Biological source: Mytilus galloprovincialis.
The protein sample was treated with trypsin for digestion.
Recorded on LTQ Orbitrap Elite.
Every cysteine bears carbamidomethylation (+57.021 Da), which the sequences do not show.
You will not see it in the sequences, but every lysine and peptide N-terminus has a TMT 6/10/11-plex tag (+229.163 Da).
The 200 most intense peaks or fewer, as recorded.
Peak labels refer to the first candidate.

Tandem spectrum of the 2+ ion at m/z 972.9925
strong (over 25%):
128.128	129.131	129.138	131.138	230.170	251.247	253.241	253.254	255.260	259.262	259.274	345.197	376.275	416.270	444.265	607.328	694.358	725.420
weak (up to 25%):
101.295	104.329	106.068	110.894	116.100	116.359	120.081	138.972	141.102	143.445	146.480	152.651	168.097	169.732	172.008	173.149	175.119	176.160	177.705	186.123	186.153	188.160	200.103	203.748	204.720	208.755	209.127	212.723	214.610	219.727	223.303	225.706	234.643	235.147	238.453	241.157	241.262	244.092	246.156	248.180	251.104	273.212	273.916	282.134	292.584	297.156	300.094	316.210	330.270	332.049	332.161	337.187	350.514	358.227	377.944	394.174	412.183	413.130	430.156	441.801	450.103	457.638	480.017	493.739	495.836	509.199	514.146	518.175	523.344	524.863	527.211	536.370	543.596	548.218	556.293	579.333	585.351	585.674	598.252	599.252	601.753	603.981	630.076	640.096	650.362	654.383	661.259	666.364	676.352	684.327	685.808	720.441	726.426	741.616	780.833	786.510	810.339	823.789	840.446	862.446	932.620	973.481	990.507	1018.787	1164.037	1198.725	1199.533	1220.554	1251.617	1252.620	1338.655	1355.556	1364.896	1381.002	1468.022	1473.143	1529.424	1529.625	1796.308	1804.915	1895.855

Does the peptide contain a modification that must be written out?
The answer is no.

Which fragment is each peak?
376.275 is y1 | 523.344 is y2 | 654.383 is y3 | 725.420 is y4 | 840.446 is y5 | 1251.617 is y9 | 1338.655 is y10 | 345.197 is b1 | 444.265 is b2 | 607.328 is b3 | 694.358 is b4 | 862.446 is b6 | 990.507 is b7 | 1220.554 is b9 | 676.352 is b4-H2O | 416.270 is a2 | 579.333 is a3 | 666.364 is a4 | 297.156 is int(PAQ) | 412.183 is int(PAQD) | 430.156 is int(AQDD) | 527.211 is int(PAQDD) | 120.081 is immonium F | 230.170 is intact tag | 128.128 is reporter ion | 129.131 is reporter ion | 129.138 is reporter ion | 131.138 is reporter ion | 726.426 is y4 isotope | 1252.620 is y9 isotope

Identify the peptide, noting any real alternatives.
DVYSPAQDDAMFK
Probability correct: 0.99

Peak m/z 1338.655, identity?
m/z 1338.655 is identified as y10, representing the last 10 residues (SPAQDDAMFK), charge 1+.

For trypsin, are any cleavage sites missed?
It has none.

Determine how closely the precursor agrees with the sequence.
Theoretical m/z 972.9925; mass error 0.0 ppm.

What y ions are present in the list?
y1, y2, y3, y4, y5, y9 and y10.